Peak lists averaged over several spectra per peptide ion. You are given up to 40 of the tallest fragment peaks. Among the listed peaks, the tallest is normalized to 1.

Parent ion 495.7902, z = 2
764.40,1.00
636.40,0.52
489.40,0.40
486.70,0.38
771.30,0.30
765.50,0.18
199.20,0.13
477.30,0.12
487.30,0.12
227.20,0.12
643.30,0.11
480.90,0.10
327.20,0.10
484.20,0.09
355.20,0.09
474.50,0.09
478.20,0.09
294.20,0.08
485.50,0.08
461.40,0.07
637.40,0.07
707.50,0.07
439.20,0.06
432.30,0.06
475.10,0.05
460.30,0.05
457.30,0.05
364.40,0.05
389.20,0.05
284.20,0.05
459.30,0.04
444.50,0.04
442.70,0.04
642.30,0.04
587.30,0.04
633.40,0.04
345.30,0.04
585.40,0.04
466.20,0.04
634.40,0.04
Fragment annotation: y3 345.30, y4 432.30, y5 489.40, y6 636.40, y7 707.50, y8 764.40, b2 227.20, b3 284.20, b4 355.20, a2 199.20, a4 or y3-H2O 327.20, precursor-H2O++ 486.70, y6 13C 637.40, y8 13C 765.50
Shortlist:
- LLGAFGSLGR | 99%
Mods: none
Molecular formula: C45H75N13O12
Theoretical neutral mass: 989.5658 Da
Explained intensity: 62%
Cleavages seen: 6 of 9
Species: Schizosaccharomyces pombe
Order taken from the database: L8-R10

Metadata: organism=Schizosaccharomyces pombe. Ion dissociation was performed by CID. Fragment tolerance: 0.5 m/z.